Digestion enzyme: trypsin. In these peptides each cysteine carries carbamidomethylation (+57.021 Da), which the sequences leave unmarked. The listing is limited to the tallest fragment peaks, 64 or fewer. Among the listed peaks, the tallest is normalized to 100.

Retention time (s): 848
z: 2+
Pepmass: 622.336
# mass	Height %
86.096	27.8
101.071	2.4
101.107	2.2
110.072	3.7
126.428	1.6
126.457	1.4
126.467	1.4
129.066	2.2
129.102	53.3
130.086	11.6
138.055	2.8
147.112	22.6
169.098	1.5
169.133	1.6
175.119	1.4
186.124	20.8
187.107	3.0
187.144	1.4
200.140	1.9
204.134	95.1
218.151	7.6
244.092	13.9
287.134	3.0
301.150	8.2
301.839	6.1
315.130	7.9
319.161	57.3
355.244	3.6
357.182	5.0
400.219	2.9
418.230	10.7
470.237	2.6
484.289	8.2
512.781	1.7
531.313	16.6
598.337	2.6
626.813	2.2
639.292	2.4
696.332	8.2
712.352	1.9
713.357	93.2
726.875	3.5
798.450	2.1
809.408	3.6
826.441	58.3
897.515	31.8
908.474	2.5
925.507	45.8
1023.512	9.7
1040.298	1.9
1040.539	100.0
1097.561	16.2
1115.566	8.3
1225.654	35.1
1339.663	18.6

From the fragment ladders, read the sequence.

Neutral mass 1242.657 Da (precursor m/z 622.336, 2+).

y series | from C-terminus | start H2O + H+ (19.018):
y1 147.112: +128.094 = K
y2 204.134: +57.022 = G
y3 319.161: +115.027 = perhaps D
y4 418.230: +99.069 = V
y5 531.313: +113.083 = L/I
From the final y ion to the full peptide (MH+): 712.35 = a stretch of undetermined residues

In the b series, reading runs from the N-terminus and begins at a proton (1.007):
b(n) 355.244: +354.237 = a stretch of undetermined residues
b(n) 484.289: +129.045 = E
b(n) 598.337: +114.048 = N
b(n) 713.357: +115.020 = D
b(n) 826.441: +113.084 = L/I
b(n) 925.507: +99.066 = V
b(n) 1040.539: +115.032 = perhaps D
b(n) 1097.561: +57.022 = G
Whole peptide (MH+, less water) minus the last b ion: 128.09 = K

So far the sequence reads (354.237 Da)ENDLV(115.032 Da)GK, with masses in place of the unread parts. Read L as L or I.

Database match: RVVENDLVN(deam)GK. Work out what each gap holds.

- RVV: calculated 354.238, observed 354.237
- N(deam): calculated 115.027, observed 115.032
The whole peptide comes to 1242.657 Da, against 1242.657 measured.

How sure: 99%
Ion assignments:
* 86.10 = Imm-L/I
* 101.11 = Imm-K
* 129.10 = y1-H2O+
* 130.09 = y1-NH3+
* 147.11 = y1+
* 186.12 = y2-H2O+
* 187.11 = y2-NH3+
* 204.13 = y2+
* 244.09 = internal EN
* 301.15 = y3-H2O+
* 319.16 = y3+
* 355.24 = b3+
* 357.18 = b6++
* 400.22 = y4-H2O+
* 418.23 = y4+
* 484.29 = b4+
* 531.31 = y5+
* 598.34 = b5+
* 696.33 = b6-NH3+
* 713.36 = b6+
* 798.45 = a7+
* 809.41 = b7-NH3+
* 826.44 = b7+
* 897.52 = a8+
* 908.47 = b8-NH3+
* 925.51 = b8+
* 1023.51 = b9-NH3+
* 1040.54 = b9+
* 1097.56 = b10+